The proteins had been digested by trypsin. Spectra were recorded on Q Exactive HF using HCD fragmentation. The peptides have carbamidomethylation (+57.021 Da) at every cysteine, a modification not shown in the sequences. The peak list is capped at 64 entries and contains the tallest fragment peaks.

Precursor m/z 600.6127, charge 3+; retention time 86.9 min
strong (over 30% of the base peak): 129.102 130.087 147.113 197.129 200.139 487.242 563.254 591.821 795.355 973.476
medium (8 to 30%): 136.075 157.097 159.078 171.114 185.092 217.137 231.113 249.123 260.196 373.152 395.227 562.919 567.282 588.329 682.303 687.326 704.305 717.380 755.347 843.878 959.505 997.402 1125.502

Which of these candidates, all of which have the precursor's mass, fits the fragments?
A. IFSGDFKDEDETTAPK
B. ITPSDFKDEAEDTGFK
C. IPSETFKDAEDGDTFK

C fits best. Tally of matched b and y ions: 2 for A, 3 for B and 10 for C.

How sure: 0.90
Assignments:
ion	m/z
y1-H2O	129.10
y1-NH3	130.09
y1	147.11
y3	395.23
y15(3+)	562.92
y10(2+)	563.25
y5	567.28
y6	682.30
y12(2+)	687.33
y14(2+)	795.36
y15(2+)	843.88
y9	997.40
y10	1125.50